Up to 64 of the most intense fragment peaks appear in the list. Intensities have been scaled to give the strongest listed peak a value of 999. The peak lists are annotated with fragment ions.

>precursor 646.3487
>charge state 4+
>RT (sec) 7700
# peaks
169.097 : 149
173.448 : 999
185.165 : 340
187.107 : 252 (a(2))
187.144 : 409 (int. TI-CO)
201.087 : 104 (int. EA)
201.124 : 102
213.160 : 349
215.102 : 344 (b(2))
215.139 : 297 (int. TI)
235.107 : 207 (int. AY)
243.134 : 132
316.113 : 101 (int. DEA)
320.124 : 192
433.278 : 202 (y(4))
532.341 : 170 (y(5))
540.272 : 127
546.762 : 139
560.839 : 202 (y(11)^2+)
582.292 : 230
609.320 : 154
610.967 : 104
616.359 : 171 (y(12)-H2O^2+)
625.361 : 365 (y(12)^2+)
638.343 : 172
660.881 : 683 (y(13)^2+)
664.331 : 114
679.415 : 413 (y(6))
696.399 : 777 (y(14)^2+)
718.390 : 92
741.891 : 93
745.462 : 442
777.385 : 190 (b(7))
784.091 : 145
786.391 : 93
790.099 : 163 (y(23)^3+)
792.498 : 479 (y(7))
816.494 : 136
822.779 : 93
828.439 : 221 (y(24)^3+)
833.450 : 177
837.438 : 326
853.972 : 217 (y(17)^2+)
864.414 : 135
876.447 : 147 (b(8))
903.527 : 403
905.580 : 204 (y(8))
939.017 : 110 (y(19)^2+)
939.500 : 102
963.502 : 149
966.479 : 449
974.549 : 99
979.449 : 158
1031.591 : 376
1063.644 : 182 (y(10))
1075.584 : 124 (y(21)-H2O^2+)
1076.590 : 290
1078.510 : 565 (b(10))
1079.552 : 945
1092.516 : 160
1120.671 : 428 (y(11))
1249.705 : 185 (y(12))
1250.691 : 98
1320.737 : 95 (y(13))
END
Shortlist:
1. VDEAYKAVSDIAAEGGTILFVGTKK (0.99)
Modified residues: none | Intensity explained: 49% | Bonds covered: 16 of 24 | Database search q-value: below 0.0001 | Observed mass: 2581.366 Da | Stretches of unproven order: E3-K6, S9-D10, G16-T17, G22-K25

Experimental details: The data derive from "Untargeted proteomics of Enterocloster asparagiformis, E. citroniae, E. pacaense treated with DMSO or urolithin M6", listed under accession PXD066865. Experimental condition: material: cell lysate; treatment: vehicle (DMSO); time: 4 h. The peptides come from proteins digested with trypsin. Measurements were performed with Orbitrap Fusion as the instrument.